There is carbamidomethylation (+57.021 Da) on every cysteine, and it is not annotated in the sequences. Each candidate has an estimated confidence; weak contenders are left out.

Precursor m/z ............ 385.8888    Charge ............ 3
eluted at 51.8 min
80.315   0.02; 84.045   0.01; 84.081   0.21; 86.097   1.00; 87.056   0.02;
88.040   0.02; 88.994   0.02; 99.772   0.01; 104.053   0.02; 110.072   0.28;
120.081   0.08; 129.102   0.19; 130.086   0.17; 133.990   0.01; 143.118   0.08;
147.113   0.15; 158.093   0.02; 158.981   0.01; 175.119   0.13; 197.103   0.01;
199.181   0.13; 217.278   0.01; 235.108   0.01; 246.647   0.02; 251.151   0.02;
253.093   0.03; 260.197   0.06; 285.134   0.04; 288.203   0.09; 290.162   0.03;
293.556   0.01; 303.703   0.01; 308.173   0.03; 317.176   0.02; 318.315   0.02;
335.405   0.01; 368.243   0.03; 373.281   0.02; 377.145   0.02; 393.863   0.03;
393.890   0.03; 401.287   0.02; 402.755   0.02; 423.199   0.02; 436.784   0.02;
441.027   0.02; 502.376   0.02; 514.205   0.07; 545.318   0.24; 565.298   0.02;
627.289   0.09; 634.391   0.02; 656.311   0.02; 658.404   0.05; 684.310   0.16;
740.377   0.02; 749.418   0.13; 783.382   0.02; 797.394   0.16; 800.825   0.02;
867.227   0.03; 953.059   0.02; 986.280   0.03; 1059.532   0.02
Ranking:
- VGLHDFNLLK, 0.99
Elemental formula: C54H86N14O14; Share of listed intensity explained: 59%; Backbone bonds with an ion: 5 of 9; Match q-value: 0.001; Source protein: protein kinase C (A0A3Q0KJD6); Location: 307-316; Measured neutral mass: 1154.645 Da
Fragment ions: {"immonium K-NH3": 84.081, "immonium L/I": 86.097, "immonium N": 87.056, "immonium D": 88.040, "immonium H": 110.072, "immonium F": 120.081, "a2": 129.102, "y1-NH3": 130.086, "y1": 147.113, "internal LH": 251.151, "internal HD": 253.093, "y2": 260.197, "internal GLH": 308.173, "y3": 373.281, "internal DFN": 377.145, "internal GLHD": 423.199, "internal HDFN": 514.205, "y5": 634.391, "y6": 749.418, "b7": 783.382}

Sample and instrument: Organism: Schistosoma mansoni. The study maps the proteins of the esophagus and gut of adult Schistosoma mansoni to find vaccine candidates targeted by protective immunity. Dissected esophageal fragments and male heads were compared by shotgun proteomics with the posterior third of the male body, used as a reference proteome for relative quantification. Experimental condition: material: esophageal fragment; time: adult, 45 days after mouse infection. Proteolytic enzyme: trypsin.